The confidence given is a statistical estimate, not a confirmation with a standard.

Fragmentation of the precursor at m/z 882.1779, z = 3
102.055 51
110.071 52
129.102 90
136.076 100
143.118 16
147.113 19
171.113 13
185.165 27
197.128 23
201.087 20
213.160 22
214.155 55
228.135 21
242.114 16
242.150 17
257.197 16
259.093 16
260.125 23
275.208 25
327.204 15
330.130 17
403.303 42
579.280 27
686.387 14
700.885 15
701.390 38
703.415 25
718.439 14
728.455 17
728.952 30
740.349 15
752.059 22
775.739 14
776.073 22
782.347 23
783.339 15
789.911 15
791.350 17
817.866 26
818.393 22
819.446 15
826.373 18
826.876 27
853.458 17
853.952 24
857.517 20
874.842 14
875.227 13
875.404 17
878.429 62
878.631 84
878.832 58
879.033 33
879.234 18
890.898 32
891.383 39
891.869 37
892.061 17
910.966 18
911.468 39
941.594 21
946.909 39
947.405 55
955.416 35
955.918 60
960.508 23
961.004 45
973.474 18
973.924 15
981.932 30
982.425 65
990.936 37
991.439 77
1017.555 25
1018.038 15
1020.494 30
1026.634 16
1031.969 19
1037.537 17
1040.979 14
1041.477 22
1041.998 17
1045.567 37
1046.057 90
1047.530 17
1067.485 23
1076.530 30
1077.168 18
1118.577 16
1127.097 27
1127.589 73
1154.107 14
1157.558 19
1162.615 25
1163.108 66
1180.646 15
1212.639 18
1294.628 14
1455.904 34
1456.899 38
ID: SATMTTGLVVQ(deam)VPLFIKPGEKISVK
Match probability: 45%
Other candidates: SATMTTGLVVQVPLFIKPGEKISVK via the M+1 peak - 5%
Observed mass: 2643.512 Da
Fragment ions, taking the likeliest candidate: y1 at 147.113, y8 at 857.517, y13 at 1455.904, y13++ at 728.455, y19++ at 1026.634, y20++ at 1077.168, b3 at 260.125, y1-H2O at 129.102, b3-H2O at 242.114, imm(E) at 102.055, y13 13C at 1456.899

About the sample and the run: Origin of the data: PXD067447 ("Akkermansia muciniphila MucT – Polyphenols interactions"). The analysed material came from Akkermansia muciniphila ATCC BAA-835. Experimental condition: strain: MucT (ATCC BAA-835); material: cells; medium: basal medium; treatment: vehicle control; time: 12 h. Protein digestion was performed with trypsin. Recorded with HCD fragmentation (instrument: Orbitrap Exploris 480).